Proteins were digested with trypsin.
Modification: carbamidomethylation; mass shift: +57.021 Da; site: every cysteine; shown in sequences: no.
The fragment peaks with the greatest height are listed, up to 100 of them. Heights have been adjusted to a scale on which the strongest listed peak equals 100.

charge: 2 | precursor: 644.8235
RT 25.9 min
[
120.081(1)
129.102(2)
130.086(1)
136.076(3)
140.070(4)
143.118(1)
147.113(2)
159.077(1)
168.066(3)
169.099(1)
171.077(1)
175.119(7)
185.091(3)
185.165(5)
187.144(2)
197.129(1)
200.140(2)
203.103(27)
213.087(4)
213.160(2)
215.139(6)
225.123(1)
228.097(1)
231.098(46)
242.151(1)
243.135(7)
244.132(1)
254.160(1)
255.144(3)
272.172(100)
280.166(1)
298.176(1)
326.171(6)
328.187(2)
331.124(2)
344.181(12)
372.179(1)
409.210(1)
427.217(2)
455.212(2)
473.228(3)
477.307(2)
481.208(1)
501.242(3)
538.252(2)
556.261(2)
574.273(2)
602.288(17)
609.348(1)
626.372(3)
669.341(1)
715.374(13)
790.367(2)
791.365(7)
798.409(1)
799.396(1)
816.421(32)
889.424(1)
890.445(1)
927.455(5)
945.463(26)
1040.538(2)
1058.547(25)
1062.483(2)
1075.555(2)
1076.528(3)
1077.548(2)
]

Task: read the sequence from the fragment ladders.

A neutral mass of 1287.632 Da follows from the precursor at m/z 644.8235 with charge 2+.

y series, C-terminal end first, starting from the mass of water plus a proton (19.018):
y1 175.119: +156.101 = R
y2 272.172: +97.053 = P
y4 501.242: +229.070 = a gap, perhaps D + N
y5 602.288: +101.046 = T
y6 715.374: +113.086 = L/I
y7 816.421: +101.047 = T
y8 945.463: +129.042 = perhaps E
y9 1058.547: +113.084 = L/I
From the end of the y ladder to the whole peptide (MH+): 230.09 = a gap, perhaps E + T, or M + V

From the N-terminus, the b series, with one proton (1.007) as its origin:
b2 231.098: +230.091 = a gap, perhaps E + T, or M + V
b3 344.181: +113.083 = L/I
b4 473.228: +129.047 = perhaps E
b5 574.273: +101.045 = T

Putting the steps together: {230.091}L{129.047}TLT{229.070}PR. This is not a full sequence. Mass does not tell L from I, so L stands for either.

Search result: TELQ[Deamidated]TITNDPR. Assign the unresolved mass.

The gap of 230.091 is TE, calculated 230.090.
The gap of 129.047 is Q[Deamidated], calculated 129.043.
The gap of 229.070 is ND, calculated 229.070.
Peptide mass: 1287.631 Da (calculated).

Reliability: confident
Identified fragments:
- y(2), 272.172
- b(2), 231.098
- y(7), 816.421
- a(2), 203.103
- y(8), 945.463
- y(9), 1058.547
- y(5), 602.288
- y(6), 715.374
- b(3), 344.181
- internal-EL, 243.135
- y(1), 175.119
- internal-TI, 215.139
- b(3)-H2O, 326.171
- y(8)-H2O, 927.455
- b(2)-H2O, 213.087
- y(2)-NH3, 255.144
- b(4), 473.228
- y(4), 501.242
- b(5)-H2O, 556.261
- b(5), 574.273
- internal-TI-CO, 187.144
- b(4)-H2O, 455.212
- internal-TND, 331.124
- y(9)-H2O, 1040.538
- y(2)-H2O, 254.160
- internal-TI-H2O, 197.129
- b(6)-H2O, 669.341
- y(7)-NH3, 799.396
- internal-ELQ[Deamidated], 372.179
- y(7)-H2O, 798.409
- internal-EL-H2O, 225.123